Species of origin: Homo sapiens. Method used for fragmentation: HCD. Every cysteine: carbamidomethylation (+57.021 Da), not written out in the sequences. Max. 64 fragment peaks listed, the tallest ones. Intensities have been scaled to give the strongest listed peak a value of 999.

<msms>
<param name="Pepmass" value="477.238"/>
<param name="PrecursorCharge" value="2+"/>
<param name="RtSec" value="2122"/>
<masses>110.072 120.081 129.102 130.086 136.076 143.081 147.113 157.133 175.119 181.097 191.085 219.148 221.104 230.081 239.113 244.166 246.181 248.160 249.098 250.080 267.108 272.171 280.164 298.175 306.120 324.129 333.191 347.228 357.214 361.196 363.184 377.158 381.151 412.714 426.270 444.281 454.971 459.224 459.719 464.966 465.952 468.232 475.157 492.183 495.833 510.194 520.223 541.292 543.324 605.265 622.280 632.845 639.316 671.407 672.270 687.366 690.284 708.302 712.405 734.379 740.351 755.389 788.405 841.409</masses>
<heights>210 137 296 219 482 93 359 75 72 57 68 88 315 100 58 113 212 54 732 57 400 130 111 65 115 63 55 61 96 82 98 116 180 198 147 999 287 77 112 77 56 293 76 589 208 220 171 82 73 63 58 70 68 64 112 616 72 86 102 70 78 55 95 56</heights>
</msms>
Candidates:
1. EHGADPTVK, 99%
Intensity explained: 60%
Bond coverage: 7 of 8
Protein's organism: Homo sapiens
Measured neutral mass: 952.461 Da
Order not fixed by the main ion series: A4-D5
Explained peaks: 147.113 = y1, 246.181 = y2, 347.228 = y3, 444.281 = y4, 687.366 = y7, 412.714 = y8(2+), 267.108 = b2, 324.129 = b3, 510.194 = b5, 129.102 = y1-H2O, 130.086 = y1-NH3, 426.270 = y4-H2O, 541.292 = y5-H2O, 249.098 = b2-H2O, 306.120 = b3-H2O, 377.158 = b4-H2O, 492.183 = b5-H2O, 690.284 = b7-H2O, 239.113 = a2, 468.232 = precursor-H2O(2+), 280.164 = internal-PTV-H2O, 298.175 = internal-PTV, 381.151 = internal-HGAD, 110.072 = imm. H